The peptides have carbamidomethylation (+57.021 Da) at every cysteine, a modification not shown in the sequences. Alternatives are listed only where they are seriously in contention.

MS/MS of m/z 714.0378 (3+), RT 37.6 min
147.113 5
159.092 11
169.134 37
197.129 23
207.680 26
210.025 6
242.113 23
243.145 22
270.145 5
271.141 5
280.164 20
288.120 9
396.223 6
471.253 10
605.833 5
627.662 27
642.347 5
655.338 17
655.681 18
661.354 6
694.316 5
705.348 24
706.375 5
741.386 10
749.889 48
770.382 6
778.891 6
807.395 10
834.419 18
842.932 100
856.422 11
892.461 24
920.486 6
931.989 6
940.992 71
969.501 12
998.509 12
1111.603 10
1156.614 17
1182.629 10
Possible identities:
1. ASTPVWSQTALHRPAEFNK - confident
Mods: none
Calculated mass: 2139.0861 Da
Error: +2.5 ppm
Matched intensity: 71%
Organism: Amycolatopsis mediterranei
Observed mass: 2139.092 Da
Residues the ladder does not order: A1-T3, H12-R13, P14-N18
Peak annotations:
- 147.113: y1
- 705.348: y6
- 998.509: y8
- 1111.603: y9
- 1182.629: y10
- 642.347: y11 2+
- 706.375: y12 2+
- 749.889: y13 2+
- 842.932: y14 2+
- 892.461: y15 2+
- 940.992: y16 2+
- 627.662: y16 3+
- 243.145: y2-H2O
- 741.386: y13-NH3 2+
- 834.419: y14-NH3 2+
- 931.989: y16-H2O 2+
- 242.113: b3-H2O
- 169.134: internal-PV-CO
- 197.129: internal-PV
- 159.092: imm(W)

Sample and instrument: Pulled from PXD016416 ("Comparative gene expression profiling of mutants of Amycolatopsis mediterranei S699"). Sample organism: Amycolatopsis mediterranei S699. Proteome profiling compares wild type Amycolatopsis mediterranei S699 with the mutant DCO#34, which produces 24-desmethylrifamycin B, at 42 h and 96 h of growth to study how rifamycin and its analog are made. A strain that does not produce the analog serves as negative control. Conditions of this sample: material: cells. The peptides come from proteins digested with trypsin. Mass spectrometer: Q Exactive.